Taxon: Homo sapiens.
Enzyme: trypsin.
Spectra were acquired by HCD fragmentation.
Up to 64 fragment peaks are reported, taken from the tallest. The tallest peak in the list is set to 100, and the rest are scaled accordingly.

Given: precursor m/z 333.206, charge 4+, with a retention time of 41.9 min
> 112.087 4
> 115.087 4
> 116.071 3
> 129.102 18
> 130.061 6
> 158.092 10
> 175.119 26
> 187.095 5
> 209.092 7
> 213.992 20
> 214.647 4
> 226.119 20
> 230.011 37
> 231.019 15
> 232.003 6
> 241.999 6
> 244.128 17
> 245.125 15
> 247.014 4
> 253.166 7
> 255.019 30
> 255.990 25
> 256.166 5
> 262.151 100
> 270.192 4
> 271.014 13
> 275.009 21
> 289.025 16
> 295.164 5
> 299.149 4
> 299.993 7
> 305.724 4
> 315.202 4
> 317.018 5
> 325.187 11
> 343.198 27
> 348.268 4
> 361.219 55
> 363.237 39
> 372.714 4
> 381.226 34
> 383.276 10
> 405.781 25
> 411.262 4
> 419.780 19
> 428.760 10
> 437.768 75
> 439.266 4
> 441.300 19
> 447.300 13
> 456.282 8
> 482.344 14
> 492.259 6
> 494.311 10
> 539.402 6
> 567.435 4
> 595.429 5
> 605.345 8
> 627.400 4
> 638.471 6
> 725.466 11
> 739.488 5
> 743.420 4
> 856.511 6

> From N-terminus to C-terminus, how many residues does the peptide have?
11 residues long.

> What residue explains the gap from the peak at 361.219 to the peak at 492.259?
The difference is 131.040, which corresponds to methionine (M), residue mass 131.040.

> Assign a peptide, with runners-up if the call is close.
DKVLIRIMVSR (0.99)

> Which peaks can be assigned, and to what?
{"175.119": "y_1", "262.151": "y_2", "361.219": "y_3", "492.259": "y_4", "605.345": "y_5", "381.226": "y_6 2+", "437.768": "y_7 2+", "494.311": "y_8 2+", "244.128": "b_2", "343.198": "b_3", "456.282": "b_4", "725.466": "b_6", "363.237": "b_6 2+", "419.780": "b_7 2+", "158.092": "y_1-NH3", "245.125": "y_2-NH3", "372.714": "y_6-NH3 2+", "856.511": "y_7-H2O", "428.760": "y_7-H2O 2+", "226.119": "b_2-H2O", "325.187": "b_3-H2O", "411.262": "b_7-NH3 2+", "315.202": "a_3", "270.192": "IR internal", "383.276": "LIR internal", "482.344": "VLIR internal", "112.087": "imm(R-NH3)"}

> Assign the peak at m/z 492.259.
Ion: y_4. m/z: 492.259. Corresponds to the last 4 residues (MVSR), charge 1+.

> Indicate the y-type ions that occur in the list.
y1, y2, y3, y4, y5, y6, y7 and y8.

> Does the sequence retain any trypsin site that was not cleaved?
The chain stayed uncut after K2 and R6, which makes 2.

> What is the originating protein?
Annexin A2 (ANXA2, P07355), residues 285 to 295; the same sequence is also encoded elsewhere (other genes: 1).